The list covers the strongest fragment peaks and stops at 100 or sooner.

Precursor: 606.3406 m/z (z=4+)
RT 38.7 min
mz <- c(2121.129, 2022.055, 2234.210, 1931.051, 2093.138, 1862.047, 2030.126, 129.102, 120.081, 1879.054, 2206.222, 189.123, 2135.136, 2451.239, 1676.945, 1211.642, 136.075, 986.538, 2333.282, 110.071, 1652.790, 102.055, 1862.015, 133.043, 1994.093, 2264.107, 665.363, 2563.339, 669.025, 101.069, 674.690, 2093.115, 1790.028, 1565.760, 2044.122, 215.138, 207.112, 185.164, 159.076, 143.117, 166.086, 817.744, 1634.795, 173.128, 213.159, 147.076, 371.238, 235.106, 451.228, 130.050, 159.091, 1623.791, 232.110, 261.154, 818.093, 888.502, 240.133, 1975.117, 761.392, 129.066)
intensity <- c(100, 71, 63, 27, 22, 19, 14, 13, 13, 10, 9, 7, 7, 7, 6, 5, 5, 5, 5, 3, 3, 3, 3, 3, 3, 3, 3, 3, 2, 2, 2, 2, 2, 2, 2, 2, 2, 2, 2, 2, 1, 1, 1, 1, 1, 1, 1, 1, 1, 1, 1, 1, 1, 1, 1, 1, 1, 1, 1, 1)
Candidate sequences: {"KFFSRRAEEKIKGVGGAC(cam)VLVA": "highly likely"}
Modified residues: carbamidomethylation on C18
Error: +0.8 ppm
Bond coverage: 6 of 21
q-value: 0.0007
Protein match: Large ribosomal subunit protein uL15 (Rpl27a, P14115)
Protein positions: 127-148
Organism: Mus musculus
Order not shown by the fragments: K1-V14, G15-A17
Peak assignments: internal GA-28 at 101.069, immonium E at 102.055, immonium F at 120.081, internal GA at 129.066, immonium C(cam) at 133.043, internal VL-28 at 185.164, y2 at 189.123, internal FS-28 at 207.112, internal VL at 213.159, internal FS at 235.106, b18^3 at 674.690, b14 at 1676.945, b17 at 1862.047, b18 at 2022.055, a19 at 2093.138, b19 at 2121.129, a20 at 2206.222, b20 at 2234.210, b21 at 2333.282

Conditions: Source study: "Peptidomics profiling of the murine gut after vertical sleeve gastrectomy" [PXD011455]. The sample analysed here came from Mus musculus. The sample: extract: 80% acetonitrile supernatant, HLB solid phase extraction, reduced and alkylated peptides. No protease digestion was performed before the peptides were measured. Mass spectrometer: Q Exactive.